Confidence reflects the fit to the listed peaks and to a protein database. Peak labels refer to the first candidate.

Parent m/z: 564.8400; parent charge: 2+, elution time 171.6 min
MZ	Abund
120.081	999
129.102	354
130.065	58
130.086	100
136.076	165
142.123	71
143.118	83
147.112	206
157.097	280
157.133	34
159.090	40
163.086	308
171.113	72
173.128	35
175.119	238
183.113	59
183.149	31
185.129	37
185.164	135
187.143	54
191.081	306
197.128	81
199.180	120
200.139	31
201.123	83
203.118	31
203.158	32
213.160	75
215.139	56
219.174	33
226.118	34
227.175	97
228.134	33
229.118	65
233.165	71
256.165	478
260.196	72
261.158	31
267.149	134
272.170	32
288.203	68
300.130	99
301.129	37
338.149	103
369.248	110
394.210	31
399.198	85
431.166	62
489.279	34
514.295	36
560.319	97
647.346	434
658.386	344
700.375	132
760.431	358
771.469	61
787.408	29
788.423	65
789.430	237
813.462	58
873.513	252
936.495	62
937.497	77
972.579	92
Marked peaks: y1 +R 175.119 | y2 +I 288.203 | y4 +NS 489.279 | y5 +A 560.319 | y6 +S 647.346 | y7 +L 760.431 | y8 +L 873.513 | y9 +V 972.579 | b1 +[Carbamyl]-I 157.097 | b2 +V 256.165 | b3 +L 369.248 | a1 129.102
Putative peptide: [Carbamyl]-IVLLSANSIR
Confidence in the match: very strong, 99%
Modifications: carbamylation on the N-terminus; Molecular formula: C49H89N15O15; Monoisotopic mass: 1127.6663 Da; Precursor error: -0.7 ppm; Protein match: E3 ubiquitin-protein ligase UBR5 (UBR5, O95071); Residues: 424-433; Observed mass: 1127.665 Da; Residues whose order the peaks leave open: N7-S8

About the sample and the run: Organism(s): Homo sapiens. Conditions of this sample: run type: fraction series; strain: HEK293; material: cells; dose: 250 µg peptide; fraction: 05. The protein sample was treated with trypsin for digestion. The technique used to fragment the peptides was HCD.